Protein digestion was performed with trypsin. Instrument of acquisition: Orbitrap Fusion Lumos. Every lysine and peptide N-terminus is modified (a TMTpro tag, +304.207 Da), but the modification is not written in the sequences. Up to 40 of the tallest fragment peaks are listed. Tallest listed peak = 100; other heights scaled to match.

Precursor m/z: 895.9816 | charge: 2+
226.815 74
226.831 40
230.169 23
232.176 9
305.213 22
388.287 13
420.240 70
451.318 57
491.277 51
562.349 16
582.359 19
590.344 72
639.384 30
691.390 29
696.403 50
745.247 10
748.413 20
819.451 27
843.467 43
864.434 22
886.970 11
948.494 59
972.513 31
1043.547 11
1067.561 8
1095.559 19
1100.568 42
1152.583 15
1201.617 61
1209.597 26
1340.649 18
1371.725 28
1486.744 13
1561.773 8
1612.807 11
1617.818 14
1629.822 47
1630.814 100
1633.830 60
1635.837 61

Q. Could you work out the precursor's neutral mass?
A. With 1.00728 as the proton mass, (m/z − 1.00728) × 2 = 1789.949 Da.

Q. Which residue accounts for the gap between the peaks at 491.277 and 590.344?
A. The difference is 99.067, which corresponds to valine (V), residue mass 99.068.

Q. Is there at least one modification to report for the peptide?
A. None.

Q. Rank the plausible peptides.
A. DAVTGAEFGGMK [99%]

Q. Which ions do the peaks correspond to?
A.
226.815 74 ?
226.831 40 ?
230.169 23 ?
232.176 9 ?
305.213 22 cleaved tag
388.287 13 ?
420.240 70 b1+
451.318 57 y1+
491.277 51 b2+
562.349 16 a3+
582.359 19 y2+
590.344 72 b3+
639.384 30 y3+
691.390 29 b4+
696.403 50 y4+
745.247 10 ?
748.413 20 b5+
819.451 27 b6+
843.467 43 y5+
864.434 22 ?
886.970 11 parent-H2O++
948.494 59 b7+
972.513 31 y6+
1043.547 11 y7+
1067.561 8 a8+
1095.559 19 b8+
1100.568 42 y8+
1152.583 15 b9+
1201.617 61 y9+
1209.597 26 b10+
1340.649 18 b11+
1371.725 28 y11+
1486.744 13 ?
1561.773 8 ?
1612.807 11 ?
1617.818 14 ?
1629.822 47 ?
1630.814 100 ?
1633.830 60 ?
1635.837 61 ?

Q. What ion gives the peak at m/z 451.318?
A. Ion: y1+. m/z: 451.318. Corresponds to the last residue (K), charge 1+.

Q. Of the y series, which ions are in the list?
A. y1, y2, y3, y4, y5, y6, y7, y8, y9 and y11.